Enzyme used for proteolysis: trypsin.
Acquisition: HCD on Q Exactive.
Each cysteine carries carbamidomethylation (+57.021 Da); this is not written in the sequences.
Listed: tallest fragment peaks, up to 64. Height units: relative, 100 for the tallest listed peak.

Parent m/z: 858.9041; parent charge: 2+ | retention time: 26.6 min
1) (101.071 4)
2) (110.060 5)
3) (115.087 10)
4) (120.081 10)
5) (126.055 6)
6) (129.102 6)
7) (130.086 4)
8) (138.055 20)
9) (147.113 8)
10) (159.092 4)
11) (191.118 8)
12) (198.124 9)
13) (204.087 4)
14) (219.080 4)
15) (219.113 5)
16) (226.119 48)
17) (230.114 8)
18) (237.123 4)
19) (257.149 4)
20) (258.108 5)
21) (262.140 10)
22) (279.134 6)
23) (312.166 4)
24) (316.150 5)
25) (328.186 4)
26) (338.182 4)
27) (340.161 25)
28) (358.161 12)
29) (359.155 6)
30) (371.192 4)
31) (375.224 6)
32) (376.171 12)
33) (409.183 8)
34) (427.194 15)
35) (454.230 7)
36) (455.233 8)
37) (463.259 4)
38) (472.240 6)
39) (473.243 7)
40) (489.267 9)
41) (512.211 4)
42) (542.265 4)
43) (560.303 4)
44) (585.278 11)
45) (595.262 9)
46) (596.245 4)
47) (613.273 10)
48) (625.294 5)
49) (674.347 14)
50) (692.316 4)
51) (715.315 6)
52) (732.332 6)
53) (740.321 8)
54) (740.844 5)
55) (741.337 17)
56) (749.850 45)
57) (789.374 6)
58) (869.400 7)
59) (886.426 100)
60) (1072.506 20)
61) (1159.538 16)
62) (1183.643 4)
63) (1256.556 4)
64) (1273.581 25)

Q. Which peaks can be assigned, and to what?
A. 886.426 (y8+), 226.119 (internal-PQ), 749.850 (y13++), 1273.581 (y11+), 340.161 (internal-PQN), 1072.506 (y9+), 741.337 (y13-NH3++), 1159.538 (y10+), 427.194 (b4-NH3+), 674.347 (y6+), 262.140 (y2+), 613.273 (internal-PQNSW), 120.081 (F immonium), 198.124 (internal-PQ-CO), 489.267 (y4+), 191.118 (a2+), 147.113 (y1+), 869.400 (y8-NH3+), 472.240 (y4-NH3+), 375.224 (y3+), 129.102 (y1-H2O+), 789.374 (y7+), 219.113 (b2+), 740.844 (y13-H2O++), 625.294 (internal-PDNANL), 130.086 (y1-NH3+), 1256.556 (y11-NH3+), 159.092 (W immonium), 692.316 (y12-H2O++), 512.211 (internal-PDNAN), 560.303 (y5+), 101.071 (Q immonium)

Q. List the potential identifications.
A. FAPQNSWPDNANLDK (confidence 0.99)

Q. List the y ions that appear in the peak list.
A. y1, y2, y3, y4, y5, y6, y7, y8, y9, y10, y11 and y13.